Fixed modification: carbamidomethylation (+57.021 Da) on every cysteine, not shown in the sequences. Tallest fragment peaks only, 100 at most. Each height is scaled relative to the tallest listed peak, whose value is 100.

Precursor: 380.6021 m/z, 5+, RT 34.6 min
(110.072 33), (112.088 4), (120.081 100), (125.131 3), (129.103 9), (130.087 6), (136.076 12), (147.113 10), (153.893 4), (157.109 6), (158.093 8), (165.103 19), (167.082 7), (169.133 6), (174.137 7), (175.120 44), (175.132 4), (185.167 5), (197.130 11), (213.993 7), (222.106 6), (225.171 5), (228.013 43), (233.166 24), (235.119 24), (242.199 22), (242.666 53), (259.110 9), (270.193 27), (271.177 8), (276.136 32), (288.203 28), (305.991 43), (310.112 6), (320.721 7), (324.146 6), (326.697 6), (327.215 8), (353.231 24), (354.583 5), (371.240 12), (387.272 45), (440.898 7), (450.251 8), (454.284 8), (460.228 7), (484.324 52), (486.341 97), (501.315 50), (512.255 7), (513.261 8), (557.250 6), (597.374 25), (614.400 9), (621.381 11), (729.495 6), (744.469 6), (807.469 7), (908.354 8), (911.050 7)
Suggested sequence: RITM(+15.99)EPNPHWHPVLR
Confidence in the match: confident, 99%
Modifications: oxidation on M4
Calculated monoisotopic mass: 1897.9734 Da
Share of listed intensity explained: 36%
Precursor neutral mass: 1897.974 Da
Residues the ladder does not order: R1-I2, M4-H9
Peaks accounted for: y1 = 175.120 | y2 = 288.203 | y3 = 387.272 | y4 = 484.324 | y4++ = 242.666 | y5 = 621.381 | y6 = 807.469 | b2 = 270.193 | b3 = 371.240 | y1-H2O = 157.109 | y1-NH3 = 158.093 | y2-NH3 = 271.177 | b3-H2O = 353.231 | a2 = 242.199 | immonium H = 110.072 | immonium R-NH3 = 112.088

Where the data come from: The sample analysed here came from Homo sapiens. Precursor fragmentation: HCD.